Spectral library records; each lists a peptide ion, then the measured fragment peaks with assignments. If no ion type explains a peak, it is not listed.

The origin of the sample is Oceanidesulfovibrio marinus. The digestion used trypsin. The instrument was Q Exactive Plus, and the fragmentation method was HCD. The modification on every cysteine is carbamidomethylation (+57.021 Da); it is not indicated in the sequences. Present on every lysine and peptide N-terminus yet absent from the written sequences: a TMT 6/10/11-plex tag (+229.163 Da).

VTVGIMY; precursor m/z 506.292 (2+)
• 104.053 74 [immonium M]
• 136.075 30 [immonium Y]
• 182.081 55 [y1]
• 230.170 10 [whole tag]
• 301.243 4 [a1]
• 313.121 20 [y2]
• 329.238 13 [b1]
• 430.284 9 [b2]
• 501.358 3 [a3]
• 529.354 9 [b3]
• 586.375 100 [b4]
• 671.464 23 [a5]
• 699.459 68 [b5]
• 830.501 8 [b6]
Estimated confidence: 0.99

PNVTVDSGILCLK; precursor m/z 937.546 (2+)
• 230.170 100 [whole tag]
• 376.275 60 [y1]
• 441.265 25 [b2]
• 489.359 18 [y2]
• 512.339 23 [a3]
• 540.335 31 [b3]
• 641.382 28 [b4]
• 649.390 29 [y3]
• 740.451 17 [b5]
• 762.478 15 [y4]
• 855.477 56 [b6]
• 932.580 10 [y6]
• 942.507 8 [b7]
• 999.530 10 [b8]
• 1019.612 43 [y7]
• 1112.616 13 [b9]
• 1134.637 18 [y8]
• 1225.710 10 [b10]
• 1233.713 10 [y9]
• 1334.756 19 [y10]
Estimated confidence: 0.99